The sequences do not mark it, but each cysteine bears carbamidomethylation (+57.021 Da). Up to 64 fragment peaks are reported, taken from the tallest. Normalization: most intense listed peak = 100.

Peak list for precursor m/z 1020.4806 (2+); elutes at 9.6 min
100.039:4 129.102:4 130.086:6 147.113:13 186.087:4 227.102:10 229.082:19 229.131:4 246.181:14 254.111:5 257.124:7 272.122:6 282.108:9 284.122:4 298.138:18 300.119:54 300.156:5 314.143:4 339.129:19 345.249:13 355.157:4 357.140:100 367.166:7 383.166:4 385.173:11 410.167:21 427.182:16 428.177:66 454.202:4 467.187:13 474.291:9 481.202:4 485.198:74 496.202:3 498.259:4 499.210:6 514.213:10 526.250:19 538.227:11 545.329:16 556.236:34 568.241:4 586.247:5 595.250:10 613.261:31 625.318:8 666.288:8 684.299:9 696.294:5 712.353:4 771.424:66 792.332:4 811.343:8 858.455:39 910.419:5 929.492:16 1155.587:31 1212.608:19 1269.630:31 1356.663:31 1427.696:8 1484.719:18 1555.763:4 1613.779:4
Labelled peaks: 147.113 (y1 +K), 246.181 (y2 +V), 345.249 (y3 +V), 474.291 (y4 +E), 545.329 (y5 +A), 771.424 (y7 +PE), 858.455 (y8 +S), 929.492 (y9 +A), 1155.587 (y11 +PE), 1212.608 (y12 +G), 1269.630 (y13 +G), 1356.663 (y14 +S), 1427.696 (y15 +A), 1484.719 (y16 +G), 1555.763 (y17 +A), 100.039 (b1 +[Acetyl]-G), 229.082 (b2 +E), 300.119 (b3 +A), 357.140 (b4 +G), 428.177 (b5 +A), 485.198 (b6 +G), 556.236 (b7 +A), 613.261 (b8 +G), 684.299 (b9 +A), 129.102 (y1-18), 130.086 (y1-17), 282.108 (b3-18), 339.129 (b4-18), 410.167 (b5-18), 467.187 (b6-18), 538.227 (b7-18), 595.250 (b8-18), 666.288 (b9-18), 272.122 (a3), 186.087 (internal-GAG), 227.102 (internal-PE), 257.124 (internal-AGAG), 284.122 (internal-GPE), 298.138 (internal-PEA), 300.156 (internal-AEV), 385.173 (internal-PEAS), 427.182 (internal-PEAE), 526.250 (internal-PEAEV), 625.318 (internal-PEAEVV)
First choice: [Acetyl]-GEAGAGAGASGGPEASPEAEVVK, very strong, 99%
Modified residues: acetylation on the N-terminus; Molecular formula: C84H134N24O35; Monoisotopic mass: 2038.9443 Da; Precursor mass error: +1.1 ppm; Cleavages seen: 20 of 22

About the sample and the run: Recorded for this sample: material: cells. Proteolysis was carried out with trypsin. The peptides were measured on Orbitrap Fusion Lumos.